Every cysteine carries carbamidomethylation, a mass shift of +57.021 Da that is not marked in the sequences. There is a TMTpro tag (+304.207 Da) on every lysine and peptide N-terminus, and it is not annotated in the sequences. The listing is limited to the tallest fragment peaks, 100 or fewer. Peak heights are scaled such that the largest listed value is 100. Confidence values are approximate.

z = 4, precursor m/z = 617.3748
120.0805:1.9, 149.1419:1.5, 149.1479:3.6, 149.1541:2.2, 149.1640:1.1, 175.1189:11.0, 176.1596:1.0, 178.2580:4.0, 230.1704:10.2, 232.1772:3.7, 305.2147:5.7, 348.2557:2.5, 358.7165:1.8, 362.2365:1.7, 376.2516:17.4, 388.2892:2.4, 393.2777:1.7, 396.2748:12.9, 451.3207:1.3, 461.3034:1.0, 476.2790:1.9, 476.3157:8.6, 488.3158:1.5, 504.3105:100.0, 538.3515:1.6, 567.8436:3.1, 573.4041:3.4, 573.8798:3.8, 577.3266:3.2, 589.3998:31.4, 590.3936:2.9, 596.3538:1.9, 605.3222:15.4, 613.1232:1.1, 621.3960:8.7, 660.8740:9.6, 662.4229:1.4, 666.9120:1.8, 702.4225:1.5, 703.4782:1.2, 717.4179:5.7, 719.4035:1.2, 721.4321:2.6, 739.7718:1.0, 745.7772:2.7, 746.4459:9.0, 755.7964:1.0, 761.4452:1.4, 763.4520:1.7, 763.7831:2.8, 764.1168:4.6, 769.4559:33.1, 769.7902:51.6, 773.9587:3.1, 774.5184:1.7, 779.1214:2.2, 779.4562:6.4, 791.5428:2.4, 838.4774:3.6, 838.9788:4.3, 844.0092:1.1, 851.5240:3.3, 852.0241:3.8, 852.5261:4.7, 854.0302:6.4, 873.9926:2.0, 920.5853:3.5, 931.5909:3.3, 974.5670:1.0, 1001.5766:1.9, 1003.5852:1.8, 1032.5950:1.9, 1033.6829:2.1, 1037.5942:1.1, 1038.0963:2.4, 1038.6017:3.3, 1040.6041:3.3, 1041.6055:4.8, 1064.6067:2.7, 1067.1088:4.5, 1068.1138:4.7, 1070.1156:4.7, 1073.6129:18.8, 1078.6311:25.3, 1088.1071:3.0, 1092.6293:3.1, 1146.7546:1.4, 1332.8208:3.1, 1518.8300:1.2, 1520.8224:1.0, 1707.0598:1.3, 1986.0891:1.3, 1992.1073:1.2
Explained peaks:
175.1189 → y1 +R
791.5428 → y4 +AIK
396.2748 → y4^2
920.5853 → y5 +E
1146.7546 → y7 +LL
573.8798 → y7^2
1332.8208 → y9 +GE
666.9120 → y9^2
931.5909 → y11^2 +PK
621.3960 → y11^3
702.4225 → y14^3 +GGE
362.2365 → b1 +G
476.2790 → b3 +GG
605.3222 → b4 +E
567.8436 → b6^2 +PK
596.3538 → b7^2 +G
660.8740 → b8^2 +E
717.4179 → b9^2 +L
773.9587 → b10^2 +L
838.4774 → b11^2 +E
873.9926 → b12^2 +A
590.3936 → y2-NH3
703.4782 → y3-NH3
774.5184 → y4-NH3
577.3266 → a4
613.1232 → prec-NH3^4
305.2147 → whole tag
838.9788 → b11^2 13C
Top hit: GGGEPKGELLEAIKR
Confidence: highly likely
Modifications: only the fixed ones | Formula: C91[13C]21H191N23[15N]6O31 | Calculated monoisotopic mass: 2465.4787 Da | Precursor mass error: -3.5 ppm | Intensity explained: 22% | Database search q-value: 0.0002 | From protein: Superoxide dismutase [Mn], mitochondrial (Sod2, P09671) | Measured neutral mass: 2465.470 Da | Order not fixed by the main ion series: P5-K6, I13-K14

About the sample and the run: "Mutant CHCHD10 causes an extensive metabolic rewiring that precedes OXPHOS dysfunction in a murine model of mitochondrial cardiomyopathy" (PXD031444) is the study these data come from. Material from Mus musculus was analysed. Conditions of this sample: material: heart. Digestion protease: trypsin. Instrument used: Orbitrap Fusion Lumos. Fragmentation used: HCD.